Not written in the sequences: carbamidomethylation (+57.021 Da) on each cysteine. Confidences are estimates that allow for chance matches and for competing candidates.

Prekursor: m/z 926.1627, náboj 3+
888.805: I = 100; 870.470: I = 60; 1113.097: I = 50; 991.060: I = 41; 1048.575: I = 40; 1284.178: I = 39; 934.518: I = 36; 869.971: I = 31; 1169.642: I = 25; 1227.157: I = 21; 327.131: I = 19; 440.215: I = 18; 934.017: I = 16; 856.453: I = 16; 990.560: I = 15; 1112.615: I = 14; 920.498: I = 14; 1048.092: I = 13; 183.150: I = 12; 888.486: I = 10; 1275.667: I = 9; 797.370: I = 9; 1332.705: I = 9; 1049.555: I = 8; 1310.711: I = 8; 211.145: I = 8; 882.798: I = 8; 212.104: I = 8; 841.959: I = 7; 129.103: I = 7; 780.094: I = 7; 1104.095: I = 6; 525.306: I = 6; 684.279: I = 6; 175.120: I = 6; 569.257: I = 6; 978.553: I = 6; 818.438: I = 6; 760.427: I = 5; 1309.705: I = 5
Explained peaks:
  175.120 y(1) +R
  869.971 y(15)^2
  934.017 y(16)^2 +K
  990.560 y(17)^2 +L
  211.145 b(2) +LP
  440.215 b(4) +ND
  797.370 b(7) +LED
  183.150 a(2)
  327.131 internal PND
  569.257 internal PNDLE
  870.470 y(15)^2 isotope
Likeliest peptide: LPNDLEDLKGYTSLSLFLQRPNSR
Estimated probability: 90%
Modified residues: none
Calculated monoisotopic mass: 2775.4555 Da
Precursor error: +3.9 ppm
Bond coverage: 6 of 23
Order taken from the database: L1-P2, N3-D4, L5-D7, G10-S23

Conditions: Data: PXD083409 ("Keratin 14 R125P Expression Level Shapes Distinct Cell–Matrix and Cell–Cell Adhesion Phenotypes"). Material from Homo sapiens was analysed. Conditions of this sample: material: integrin adhesion complexes from keratinocytes; time: 72 h culture; extract: DTBP-crosslinked integrin adhesion complex isolation, in-gel trypsin digestion. Enzymatic digestion was performed using trypsin. Instrument = Q Exactive HF.